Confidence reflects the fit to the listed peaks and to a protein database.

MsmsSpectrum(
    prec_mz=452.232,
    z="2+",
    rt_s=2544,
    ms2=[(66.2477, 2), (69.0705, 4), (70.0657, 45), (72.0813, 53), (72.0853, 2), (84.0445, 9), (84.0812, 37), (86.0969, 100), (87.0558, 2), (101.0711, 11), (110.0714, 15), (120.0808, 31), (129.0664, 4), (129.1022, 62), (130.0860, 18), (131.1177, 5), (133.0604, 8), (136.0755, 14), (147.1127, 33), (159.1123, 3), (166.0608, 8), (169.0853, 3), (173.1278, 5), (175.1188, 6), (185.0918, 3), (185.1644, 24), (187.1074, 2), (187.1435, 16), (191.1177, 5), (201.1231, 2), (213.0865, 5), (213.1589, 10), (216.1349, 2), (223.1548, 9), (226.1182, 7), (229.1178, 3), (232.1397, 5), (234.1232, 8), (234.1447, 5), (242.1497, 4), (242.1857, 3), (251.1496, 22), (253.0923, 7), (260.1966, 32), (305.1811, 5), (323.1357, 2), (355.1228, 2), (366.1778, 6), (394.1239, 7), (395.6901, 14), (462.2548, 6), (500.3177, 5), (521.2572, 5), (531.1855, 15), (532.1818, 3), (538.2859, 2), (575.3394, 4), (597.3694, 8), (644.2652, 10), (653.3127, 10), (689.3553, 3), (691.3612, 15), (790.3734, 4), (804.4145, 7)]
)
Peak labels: 84.0812 is imm K-NH3 | 86.0969 is imm L/I | 110.0714 is imm H | 129.1022 is y1-H2O | 130.0860 is y1-NH3 | 136.0755 is imm Y | 147.1127 is y1 | 223.1548 is a2 | 242.1857 is y2-H2O | 251.1496 is b2 | 260.1966 is y2 | 366.1778 is b3 | 394.1239 is int(DYD) | 395.6901 is y6(2+) | 521.2572 is y4-NH3 | 531.1855 is int(HDYD) | 538.2859 is y4 | 644.2652 is b5 | 653.3127 is y5 | 790.3734 is y6
Suggested sequence: LHDYDLK
Probability correct: 99%
Elemental formula: C41H62N10O13; Calculated monoisotopic mass: 902.4498 Da; Matched intensity: 53%; Backbone bonds with an ion: 5 of 6; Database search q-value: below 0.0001; Protein: Iron transporter SMF3 (SMF3, Q12078); Residues: 226-232; Protein's organism: Saccharomyces cerevisiae; Measured neutral mass: 902.449 Da; Order not shown by the fragments: Y4-D5

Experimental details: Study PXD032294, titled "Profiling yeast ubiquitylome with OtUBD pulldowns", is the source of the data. The sample material stems from Saccharomyces cerevisiae. Conditions of this sample: material: whole cell lysate, affinity pulldown eluate; medium: YPD; time: mid-exponential phase. The digestion used trypsin. The instrument used was Q Exactive.